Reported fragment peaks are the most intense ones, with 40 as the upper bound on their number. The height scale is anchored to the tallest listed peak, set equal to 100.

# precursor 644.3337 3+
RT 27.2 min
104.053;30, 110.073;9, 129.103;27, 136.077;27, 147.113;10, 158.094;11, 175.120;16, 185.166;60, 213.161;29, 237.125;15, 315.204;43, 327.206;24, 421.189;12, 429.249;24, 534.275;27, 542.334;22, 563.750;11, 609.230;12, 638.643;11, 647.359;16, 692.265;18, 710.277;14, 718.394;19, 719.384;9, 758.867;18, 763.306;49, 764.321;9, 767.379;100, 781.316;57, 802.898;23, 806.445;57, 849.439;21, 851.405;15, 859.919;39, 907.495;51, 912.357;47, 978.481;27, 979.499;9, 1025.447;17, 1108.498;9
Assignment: VLNAPTDNKEMAIIMDR
ID confidence: confident, 99%
Monoisotopic mass: 1929.9652 Da | Mass error: +7.3 ppm | Bonds covered: 10 of 16 | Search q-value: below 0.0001 | Neutral mass: 1929.979 Da | Order not fixed by the main ion series: V1-L2, P5-K9, M15-D16
What each peak is:
- 175.120: y1
- 421.189: y3
- 534.275: y4
- 647.359: y5
- 718.394: y6
- 849.439: y7
- 978.481: y8
- 767.379: y13^2
- 802.898: y14^2
- 859.919: y15^2
- 213.161: b2
- 327.206: b3
- 158.094: y1-17
- 758.867: y13-17^2
- 851.405: y15-17^2
- 185.166: a2
- 104.053: imm M

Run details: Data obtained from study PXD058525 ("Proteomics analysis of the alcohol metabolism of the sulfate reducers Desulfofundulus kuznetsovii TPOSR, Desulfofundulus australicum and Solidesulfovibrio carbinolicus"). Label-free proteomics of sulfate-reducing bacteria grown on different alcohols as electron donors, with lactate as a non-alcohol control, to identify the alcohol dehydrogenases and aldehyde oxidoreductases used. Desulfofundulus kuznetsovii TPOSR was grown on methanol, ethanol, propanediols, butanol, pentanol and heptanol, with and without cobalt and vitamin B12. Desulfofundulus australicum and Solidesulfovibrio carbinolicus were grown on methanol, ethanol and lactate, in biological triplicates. Proteins were cut into peptides with trypsin. Mass spectrometer Orbitrap Exploris 480, fragmentation HCD.